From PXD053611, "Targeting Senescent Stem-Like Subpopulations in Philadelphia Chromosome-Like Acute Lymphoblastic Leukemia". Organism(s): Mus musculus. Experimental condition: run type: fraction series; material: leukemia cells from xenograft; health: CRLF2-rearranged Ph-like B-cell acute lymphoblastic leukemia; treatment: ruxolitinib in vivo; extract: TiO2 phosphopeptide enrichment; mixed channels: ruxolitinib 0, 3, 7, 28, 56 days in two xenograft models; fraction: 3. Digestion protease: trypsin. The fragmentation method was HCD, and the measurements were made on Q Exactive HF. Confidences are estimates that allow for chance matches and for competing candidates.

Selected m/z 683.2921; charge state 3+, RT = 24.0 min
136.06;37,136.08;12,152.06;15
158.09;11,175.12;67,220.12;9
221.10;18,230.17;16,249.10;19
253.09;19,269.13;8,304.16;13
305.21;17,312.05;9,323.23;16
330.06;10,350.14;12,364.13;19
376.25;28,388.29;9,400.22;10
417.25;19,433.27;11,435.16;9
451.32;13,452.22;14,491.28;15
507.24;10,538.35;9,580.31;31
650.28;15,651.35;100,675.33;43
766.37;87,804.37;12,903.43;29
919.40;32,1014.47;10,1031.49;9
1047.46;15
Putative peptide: (+304.21)-ADS(+79.97)DEDQHDAYLER, 99%
Calculated mass: 2046.8492 Da; Matched intensity: 74%; Cleavage: one end was not made by the enzyme; Order not shown by the fragments: S3-D6
Annotated peaks:
136.08  Y immonium
158.09  y1-NH3
175.12  y1
253.09  internal-HD
304.16  y2
305.21  intact tag
350.14  internal-DAY
376.25  b1
400.22  y3-NH3
417.25  y3
452.22  y7²⁺
491.28  b2
507.24  y8-H2O²⁺
580.31  y4
650.28  b9-H3PO4²⁺
651.35  y5
675.33  b4-H3PO4
766.37  y6
804.37  b5-H3PO4
903.43  y7
919.40  b6-H3PO4
1014.47  y8-NH3
1031.49  y8
1047.46  b7-H3PO4